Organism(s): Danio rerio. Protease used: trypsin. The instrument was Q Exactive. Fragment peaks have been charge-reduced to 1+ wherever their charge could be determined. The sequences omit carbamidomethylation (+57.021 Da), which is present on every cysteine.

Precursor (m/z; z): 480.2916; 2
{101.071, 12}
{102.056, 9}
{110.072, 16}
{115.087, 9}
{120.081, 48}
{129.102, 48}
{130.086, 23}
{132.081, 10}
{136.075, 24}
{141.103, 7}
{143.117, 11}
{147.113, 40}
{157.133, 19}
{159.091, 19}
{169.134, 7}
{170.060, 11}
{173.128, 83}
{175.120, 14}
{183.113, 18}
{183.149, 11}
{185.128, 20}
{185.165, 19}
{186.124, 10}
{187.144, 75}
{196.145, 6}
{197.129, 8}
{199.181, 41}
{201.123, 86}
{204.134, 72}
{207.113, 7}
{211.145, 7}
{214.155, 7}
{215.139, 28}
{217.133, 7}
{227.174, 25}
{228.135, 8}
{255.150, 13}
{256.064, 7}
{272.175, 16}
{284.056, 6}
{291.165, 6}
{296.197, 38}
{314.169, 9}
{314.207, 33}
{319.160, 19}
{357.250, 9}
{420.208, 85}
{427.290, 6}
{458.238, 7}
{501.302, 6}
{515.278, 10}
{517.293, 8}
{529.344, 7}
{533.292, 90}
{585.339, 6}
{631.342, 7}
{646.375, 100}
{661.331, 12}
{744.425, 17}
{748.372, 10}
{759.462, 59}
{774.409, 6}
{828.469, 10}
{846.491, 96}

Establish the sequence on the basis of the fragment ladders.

The precursor at m/z 480.2916 with charge 2+ has a neutral mass of 958.569 Da.

y ions: C-terminus first, starting mass water plus a proton (19.018):
y1 147.113: +128.095 = K
y2 204.134: +57.021 = G
y3 319.160: +115.026 = D
y4 420.208: +101.048 = T
y5 533.292: +113.084 = L/I
y6 646.375: +113.083 = L/I
y7 759.462: +113.087 = L/I
y8 846.491: +87.029 = S
The gap from the last y ion to the whole peptide (MH+) is 113.08, which corresponds to L/I

b ladder, read from the N-terminal end, beginning with a proton (1.007):
b2 201.123: +200.116 = a gap that may be L/I + S, or T + V (this step gives no order)
b3 314.207: +113.084 = L/I
b4 427.290: +113.083 = L/I

Match: ISILITDGK, calculated mass 958.570 Da. Caveat: nothing in these steps tells L from I.

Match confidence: very likely
Explained peaks: y1-H2O+ at 129.102; y1-NH3+ at 130.086; y1+ at 147.113; a2+ at 173.128; b2-H2O+ at 183.113; y2-H2O+ at 186.124; internal IT-CO at 187.144; internal IT-H2O at 197.129; internal IL-CO at 199.181; b2+ at 201.123; y2+ at 204.134; internal IT at 215.139; internal IL at 227.174; b3-H2O+ at 296.197; b3+ at 314.207; y3+ at 319.160; y4+ at 420.208; b4+ at 427.290; y5-H2O+ at 515.278; y5+ at 533.292; y6+ at 646.375; y7+ at 759.462; y8+ at 846.491